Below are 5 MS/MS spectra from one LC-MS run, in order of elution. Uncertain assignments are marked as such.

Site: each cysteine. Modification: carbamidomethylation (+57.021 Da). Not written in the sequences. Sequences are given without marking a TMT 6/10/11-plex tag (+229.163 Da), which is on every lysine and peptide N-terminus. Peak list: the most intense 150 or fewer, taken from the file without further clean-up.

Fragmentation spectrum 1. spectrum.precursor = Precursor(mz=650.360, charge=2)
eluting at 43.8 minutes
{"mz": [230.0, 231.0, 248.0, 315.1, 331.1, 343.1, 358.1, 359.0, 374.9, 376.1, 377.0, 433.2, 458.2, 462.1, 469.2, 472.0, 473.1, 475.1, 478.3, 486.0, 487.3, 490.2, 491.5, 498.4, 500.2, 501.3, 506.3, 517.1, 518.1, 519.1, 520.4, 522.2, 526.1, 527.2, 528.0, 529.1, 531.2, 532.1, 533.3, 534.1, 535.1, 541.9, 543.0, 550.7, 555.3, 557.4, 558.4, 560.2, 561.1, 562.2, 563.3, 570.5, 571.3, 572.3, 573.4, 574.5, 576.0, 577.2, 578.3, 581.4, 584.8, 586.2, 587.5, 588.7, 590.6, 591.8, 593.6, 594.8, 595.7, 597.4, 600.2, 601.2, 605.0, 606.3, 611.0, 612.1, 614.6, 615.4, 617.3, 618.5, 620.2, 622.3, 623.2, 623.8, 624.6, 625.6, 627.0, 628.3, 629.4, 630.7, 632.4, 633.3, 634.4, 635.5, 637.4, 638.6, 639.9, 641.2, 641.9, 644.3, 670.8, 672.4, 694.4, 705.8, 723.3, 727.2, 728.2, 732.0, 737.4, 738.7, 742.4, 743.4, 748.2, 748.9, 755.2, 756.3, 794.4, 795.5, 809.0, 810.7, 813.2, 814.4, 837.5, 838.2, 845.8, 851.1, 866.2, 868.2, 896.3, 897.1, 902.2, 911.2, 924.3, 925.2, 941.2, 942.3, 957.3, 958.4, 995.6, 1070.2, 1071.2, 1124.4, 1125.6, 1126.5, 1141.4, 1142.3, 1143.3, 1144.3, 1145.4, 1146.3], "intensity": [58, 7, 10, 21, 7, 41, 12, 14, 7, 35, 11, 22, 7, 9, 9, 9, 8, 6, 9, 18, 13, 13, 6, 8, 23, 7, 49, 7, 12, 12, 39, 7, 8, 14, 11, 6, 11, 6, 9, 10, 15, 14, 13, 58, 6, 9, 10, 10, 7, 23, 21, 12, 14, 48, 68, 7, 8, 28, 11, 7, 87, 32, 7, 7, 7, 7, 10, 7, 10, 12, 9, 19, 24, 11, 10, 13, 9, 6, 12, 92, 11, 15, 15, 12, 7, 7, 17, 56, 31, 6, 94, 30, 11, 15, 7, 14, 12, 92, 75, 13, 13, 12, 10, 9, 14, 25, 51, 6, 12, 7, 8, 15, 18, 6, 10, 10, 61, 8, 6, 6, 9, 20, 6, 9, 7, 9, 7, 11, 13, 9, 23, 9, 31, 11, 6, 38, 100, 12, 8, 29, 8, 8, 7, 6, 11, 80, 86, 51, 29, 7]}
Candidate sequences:
- LYGCSNK (confidence 75%)
Measured neutral mass: 1298.705 Da
Fragment matches: 957.3 y6+; 641.2 prec-H2O++; 794.4 y5+; 506.3 b2+; 343.1 b1+; 376.1 y1+; 924.3 b6+; 577.2 y3+; 315.1 a1+; 723.3 b4+; 490.2 y2+; 737.4 y4+; 958.4 y6+ isotope; 377.0 y1+ isotope; 925.2 b6+ isotope; 578.3 y3+ isotope; 560.2 y3-NH3+; 478.3 a2+; 795.5 y5+ isotope

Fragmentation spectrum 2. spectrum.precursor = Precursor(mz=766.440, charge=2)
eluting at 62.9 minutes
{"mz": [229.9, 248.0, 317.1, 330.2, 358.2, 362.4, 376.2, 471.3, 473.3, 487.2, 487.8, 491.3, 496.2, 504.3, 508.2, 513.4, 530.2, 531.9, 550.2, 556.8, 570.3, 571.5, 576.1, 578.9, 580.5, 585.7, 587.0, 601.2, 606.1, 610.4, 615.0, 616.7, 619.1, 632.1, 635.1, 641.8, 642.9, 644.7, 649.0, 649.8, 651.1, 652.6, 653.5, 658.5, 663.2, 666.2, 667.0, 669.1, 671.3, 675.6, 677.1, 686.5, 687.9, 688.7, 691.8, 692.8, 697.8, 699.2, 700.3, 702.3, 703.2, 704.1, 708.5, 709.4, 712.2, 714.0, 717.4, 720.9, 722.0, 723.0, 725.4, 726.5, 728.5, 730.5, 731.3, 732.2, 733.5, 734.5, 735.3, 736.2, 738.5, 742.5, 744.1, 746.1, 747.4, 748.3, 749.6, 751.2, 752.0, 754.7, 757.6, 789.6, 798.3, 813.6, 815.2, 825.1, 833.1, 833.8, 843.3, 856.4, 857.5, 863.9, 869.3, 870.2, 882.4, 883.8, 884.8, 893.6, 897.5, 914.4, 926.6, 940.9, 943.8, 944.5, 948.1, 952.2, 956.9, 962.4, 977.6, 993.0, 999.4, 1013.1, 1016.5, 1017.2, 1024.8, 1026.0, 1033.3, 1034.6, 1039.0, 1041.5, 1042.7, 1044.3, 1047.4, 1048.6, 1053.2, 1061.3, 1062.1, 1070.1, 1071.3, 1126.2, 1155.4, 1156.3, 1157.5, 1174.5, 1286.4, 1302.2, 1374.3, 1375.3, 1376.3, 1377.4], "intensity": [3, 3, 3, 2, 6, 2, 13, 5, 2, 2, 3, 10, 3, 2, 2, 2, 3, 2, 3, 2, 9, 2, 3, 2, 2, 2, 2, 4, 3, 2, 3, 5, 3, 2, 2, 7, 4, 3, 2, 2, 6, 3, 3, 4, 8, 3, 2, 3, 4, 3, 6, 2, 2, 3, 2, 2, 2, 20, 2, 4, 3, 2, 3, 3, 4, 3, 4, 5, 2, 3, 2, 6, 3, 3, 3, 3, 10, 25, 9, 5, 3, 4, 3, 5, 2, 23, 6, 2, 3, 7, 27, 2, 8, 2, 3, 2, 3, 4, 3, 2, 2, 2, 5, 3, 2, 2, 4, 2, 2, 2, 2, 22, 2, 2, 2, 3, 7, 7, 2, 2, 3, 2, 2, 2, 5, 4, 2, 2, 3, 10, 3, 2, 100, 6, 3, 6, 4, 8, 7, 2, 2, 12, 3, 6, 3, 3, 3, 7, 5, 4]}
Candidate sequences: unidentified
Measured neutral mass: 1530.865 Da

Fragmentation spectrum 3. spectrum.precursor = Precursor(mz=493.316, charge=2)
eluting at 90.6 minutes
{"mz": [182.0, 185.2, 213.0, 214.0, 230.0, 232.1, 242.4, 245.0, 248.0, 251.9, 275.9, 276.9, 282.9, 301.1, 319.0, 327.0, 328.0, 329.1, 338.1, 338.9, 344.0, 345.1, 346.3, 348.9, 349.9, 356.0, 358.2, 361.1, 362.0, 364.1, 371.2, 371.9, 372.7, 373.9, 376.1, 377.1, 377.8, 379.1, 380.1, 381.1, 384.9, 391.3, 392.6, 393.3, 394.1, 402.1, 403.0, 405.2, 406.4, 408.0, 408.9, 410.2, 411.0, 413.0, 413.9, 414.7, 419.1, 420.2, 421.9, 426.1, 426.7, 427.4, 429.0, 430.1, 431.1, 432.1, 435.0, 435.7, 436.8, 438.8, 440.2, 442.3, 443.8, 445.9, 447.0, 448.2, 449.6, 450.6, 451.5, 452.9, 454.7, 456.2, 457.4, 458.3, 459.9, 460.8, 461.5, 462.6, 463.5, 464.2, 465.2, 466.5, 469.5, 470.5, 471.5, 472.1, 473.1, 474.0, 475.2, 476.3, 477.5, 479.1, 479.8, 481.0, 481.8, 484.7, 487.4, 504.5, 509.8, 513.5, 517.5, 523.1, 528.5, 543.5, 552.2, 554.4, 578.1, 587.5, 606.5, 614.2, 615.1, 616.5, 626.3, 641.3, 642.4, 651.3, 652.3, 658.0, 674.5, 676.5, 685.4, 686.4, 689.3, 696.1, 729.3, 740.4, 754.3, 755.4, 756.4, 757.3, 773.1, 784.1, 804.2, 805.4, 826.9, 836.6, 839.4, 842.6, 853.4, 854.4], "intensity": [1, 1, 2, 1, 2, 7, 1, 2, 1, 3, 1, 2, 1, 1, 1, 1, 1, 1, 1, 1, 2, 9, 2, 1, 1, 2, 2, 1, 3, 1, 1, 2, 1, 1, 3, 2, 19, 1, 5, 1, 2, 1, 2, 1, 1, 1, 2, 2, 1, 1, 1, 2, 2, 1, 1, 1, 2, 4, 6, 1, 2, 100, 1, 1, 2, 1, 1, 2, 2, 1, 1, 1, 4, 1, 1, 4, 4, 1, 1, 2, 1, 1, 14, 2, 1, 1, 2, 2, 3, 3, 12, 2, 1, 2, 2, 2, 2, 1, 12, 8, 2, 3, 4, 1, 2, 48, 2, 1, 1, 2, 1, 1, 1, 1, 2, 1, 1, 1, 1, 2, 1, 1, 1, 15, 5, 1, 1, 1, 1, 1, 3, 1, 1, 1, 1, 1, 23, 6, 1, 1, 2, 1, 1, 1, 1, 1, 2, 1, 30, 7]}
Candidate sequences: unidentified
Measured neutral mass: 984.617 Da

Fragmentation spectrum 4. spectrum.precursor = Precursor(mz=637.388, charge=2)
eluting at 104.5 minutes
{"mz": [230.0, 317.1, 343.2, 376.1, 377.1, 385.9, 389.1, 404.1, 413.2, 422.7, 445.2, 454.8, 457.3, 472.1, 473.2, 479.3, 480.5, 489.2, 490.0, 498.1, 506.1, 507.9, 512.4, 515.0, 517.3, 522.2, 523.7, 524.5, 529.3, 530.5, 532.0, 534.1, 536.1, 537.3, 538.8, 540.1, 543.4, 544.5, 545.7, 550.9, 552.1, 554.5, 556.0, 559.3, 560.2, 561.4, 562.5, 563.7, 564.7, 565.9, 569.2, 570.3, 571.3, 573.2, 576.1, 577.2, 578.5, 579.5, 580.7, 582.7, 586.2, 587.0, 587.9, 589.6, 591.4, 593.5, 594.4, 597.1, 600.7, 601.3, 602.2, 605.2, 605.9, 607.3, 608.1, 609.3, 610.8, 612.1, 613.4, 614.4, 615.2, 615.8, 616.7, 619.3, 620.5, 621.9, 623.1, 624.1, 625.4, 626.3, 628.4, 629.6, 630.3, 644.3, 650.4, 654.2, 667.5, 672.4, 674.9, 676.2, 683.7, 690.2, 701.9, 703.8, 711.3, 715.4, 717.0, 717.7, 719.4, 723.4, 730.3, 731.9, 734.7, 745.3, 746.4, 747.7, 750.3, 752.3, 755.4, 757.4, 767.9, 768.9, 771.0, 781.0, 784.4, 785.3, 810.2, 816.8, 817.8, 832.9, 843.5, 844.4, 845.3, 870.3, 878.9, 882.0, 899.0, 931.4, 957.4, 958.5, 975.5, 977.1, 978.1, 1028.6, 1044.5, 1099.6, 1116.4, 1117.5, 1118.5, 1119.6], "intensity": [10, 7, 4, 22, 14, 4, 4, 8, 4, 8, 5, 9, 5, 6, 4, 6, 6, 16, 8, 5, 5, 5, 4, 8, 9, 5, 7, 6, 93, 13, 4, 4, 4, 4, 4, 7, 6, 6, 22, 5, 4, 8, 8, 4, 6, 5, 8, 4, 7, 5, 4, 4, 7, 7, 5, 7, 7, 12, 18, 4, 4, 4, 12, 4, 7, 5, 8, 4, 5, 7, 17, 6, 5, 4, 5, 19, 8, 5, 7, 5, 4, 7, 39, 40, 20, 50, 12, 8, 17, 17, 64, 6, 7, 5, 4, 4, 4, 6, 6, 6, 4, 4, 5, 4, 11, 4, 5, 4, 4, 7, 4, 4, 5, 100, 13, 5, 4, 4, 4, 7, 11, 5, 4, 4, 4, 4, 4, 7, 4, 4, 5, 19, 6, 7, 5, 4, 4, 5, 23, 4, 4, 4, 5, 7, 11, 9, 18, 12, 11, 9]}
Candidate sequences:
- SSLLDVLAAR (confidence 95%)
Share of listed intensity explained: 30% | Protein's organism: Mus musculus | Measured neutral mass: 1272.761 Da
Fragment matches: 745.3 b5+; 529.3 y5+; 628.4 prec-H2O++; 957.4 y9+ or b7+; 376.1 a2+; 844.4 b6+; 626.3 y6-H2O+; 489.2 a3+; 746.4 b5+ isotope; 517.3 b3+; 1099.6 b9+; 404.1 b2+; 1028.6 b8+; 630.3 b4+; 757.4 y7+; 845.3 b6+ isotope; 644.3 y6+

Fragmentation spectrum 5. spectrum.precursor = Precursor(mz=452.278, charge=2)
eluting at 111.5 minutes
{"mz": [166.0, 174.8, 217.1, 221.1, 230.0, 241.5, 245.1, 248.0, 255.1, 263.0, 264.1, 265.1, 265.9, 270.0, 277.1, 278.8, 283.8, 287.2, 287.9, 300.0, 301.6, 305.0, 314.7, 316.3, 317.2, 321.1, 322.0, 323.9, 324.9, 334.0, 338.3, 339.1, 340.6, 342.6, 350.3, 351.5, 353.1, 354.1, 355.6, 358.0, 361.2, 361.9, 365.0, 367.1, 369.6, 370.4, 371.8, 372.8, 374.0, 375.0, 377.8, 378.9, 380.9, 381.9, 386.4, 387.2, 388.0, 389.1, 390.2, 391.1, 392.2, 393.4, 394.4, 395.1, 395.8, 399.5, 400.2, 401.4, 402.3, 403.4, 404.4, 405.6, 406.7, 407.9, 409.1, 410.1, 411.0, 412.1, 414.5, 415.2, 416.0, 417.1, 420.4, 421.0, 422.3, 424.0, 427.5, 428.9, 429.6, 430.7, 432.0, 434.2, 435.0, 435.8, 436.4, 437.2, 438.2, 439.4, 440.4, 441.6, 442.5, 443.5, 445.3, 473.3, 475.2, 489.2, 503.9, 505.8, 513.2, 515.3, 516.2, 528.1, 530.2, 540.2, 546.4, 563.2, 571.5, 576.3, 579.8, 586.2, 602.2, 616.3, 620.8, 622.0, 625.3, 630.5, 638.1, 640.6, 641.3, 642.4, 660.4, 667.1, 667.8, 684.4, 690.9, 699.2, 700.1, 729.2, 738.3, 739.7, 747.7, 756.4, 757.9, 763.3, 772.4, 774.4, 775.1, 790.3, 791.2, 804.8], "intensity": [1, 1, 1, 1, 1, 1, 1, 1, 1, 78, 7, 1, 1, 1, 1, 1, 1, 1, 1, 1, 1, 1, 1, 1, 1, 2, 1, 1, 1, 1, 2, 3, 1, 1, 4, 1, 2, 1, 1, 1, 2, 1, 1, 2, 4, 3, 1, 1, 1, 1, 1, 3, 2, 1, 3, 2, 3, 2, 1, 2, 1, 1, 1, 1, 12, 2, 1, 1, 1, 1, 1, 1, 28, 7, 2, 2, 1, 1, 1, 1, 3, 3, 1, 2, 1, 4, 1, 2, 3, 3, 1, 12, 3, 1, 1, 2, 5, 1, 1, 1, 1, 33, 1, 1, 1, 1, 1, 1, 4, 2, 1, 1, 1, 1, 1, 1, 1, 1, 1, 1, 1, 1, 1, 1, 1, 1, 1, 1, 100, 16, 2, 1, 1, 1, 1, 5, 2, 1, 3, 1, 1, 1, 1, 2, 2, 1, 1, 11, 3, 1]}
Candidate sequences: none found
Measured neutral mass: 902.541 Da

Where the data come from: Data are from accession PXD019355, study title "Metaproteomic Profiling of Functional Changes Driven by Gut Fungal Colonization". The material is from Mus musculus. enzyme=trypsin. Acquisition details: instrument Orbitrap Fusion Lumos, fragmentation CID. The fragment scans are low resolution (about ±0.5 m/z).